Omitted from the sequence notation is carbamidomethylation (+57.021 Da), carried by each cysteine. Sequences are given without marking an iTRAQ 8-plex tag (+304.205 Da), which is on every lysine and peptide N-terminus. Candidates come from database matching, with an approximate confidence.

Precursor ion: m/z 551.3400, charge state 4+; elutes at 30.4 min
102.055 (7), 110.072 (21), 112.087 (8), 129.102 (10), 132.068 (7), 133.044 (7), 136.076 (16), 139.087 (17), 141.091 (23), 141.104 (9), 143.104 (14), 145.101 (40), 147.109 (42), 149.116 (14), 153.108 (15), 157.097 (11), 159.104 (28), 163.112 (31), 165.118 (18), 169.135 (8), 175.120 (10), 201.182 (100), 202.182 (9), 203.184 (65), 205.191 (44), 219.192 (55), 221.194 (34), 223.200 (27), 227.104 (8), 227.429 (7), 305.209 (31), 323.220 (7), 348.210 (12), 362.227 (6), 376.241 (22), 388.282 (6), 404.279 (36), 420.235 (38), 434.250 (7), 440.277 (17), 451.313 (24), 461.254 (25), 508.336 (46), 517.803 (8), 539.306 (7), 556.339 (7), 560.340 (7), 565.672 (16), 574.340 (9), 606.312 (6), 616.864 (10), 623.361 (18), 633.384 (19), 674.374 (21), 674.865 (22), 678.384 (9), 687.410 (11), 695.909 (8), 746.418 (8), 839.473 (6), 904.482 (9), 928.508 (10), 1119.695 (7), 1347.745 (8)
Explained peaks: 102.06 immonium E; 112.09 immonium R-NH3; 136.08 immonium Y; 305.21 cleaved tag; 348.21 b3++; 376.24 b1; 451.31 y1; 461.25 b5++; 508.34 y2; 517.80 b6++; 539.31 b2; 565.67 b9+++; 574.34 b7++; 623.36 y3; 678.38 b3-NH3; 839.47 b9-NH3++; 904.48 b5-NH3
Potential peptides:
  AYRPELIKDGK [99%]
Elemental formula: C79[13C]21H168N25[15N]3O26; Calculated mass: 2201.3300 Da; Share of listed intensity explained: 23%; Bond coverage: 9 of 10; Order not fixed by the main ion series: P4-E5

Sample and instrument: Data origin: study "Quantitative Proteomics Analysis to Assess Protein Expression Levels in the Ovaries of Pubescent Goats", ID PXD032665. The sample was sourced from Capra hircus. Recorded for this sample: strain: Anhui white goat; material: ovary; itraq mix: prepubertal and pubertal ovaries. The protein sample was treated with trypsin for digestion. The instrument was Q Exactive HF.